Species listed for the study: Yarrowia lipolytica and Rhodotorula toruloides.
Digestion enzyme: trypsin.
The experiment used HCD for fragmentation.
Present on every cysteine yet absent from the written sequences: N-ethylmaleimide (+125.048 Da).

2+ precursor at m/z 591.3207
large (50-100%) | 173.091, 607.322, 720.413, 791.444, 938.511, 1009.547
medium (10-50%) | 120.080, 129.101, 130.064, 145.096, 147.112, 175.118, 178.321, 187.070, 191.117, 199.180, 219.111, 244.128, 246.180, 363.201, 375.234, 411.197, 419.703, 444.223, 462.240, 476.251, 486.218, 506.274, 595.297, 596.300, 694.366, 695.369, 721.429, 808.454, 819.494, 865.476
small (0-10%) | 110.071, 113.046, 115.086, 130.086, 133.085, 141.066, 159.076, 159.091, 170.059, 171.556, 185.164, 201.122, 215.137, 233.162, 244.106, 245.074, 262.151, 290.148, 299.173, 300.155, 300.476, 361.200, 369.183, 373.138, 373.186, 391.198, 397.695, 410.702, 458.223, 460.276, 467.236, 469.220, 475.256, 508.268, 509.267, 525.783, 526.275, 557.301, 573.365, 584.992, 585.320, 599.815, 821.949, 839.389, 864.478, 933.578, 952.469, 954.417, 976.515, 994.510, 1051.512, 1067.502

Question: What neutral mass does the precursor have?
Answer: Multiplying (m/z − 1.00728) by 2 gives a neutral mass of 1180.627 Da.

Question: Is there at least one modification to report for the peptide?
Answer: No modification to report.

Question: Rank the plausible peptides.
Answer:
1. TAAFALTMLSR (99%)

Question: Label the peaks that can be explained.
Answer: y7 = 791.444 | y6 = 720.413 | y8 = 938.511 | y9 = 1009.547 | y5 = 607.322 | b2 = 173.091 | b3 = 244.128 | a2 = 145.096 | imm(F) = 120.080 | y1 = 175.118 | y4 = 506.274 | a4 = 363.201 | int AF-CO = 191.117 | y3 = 375.234 | b5-H2O = 444.223 | int AF = 219.111 | int AAF = 290.148 | y2 = 262.151 | b4 = 391.198 | int LS = 201.122 | b4-H2O = 373.186 | int LT = 215.137 | b6-H2O = 557.301

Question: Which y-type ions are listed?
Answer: y1, y2, y3, y4, y5, y6, y7, y8 and y9.

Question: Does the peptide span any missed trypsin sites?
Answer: No missed cleavages.

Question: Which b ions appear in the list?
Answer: b2, b3 and b4.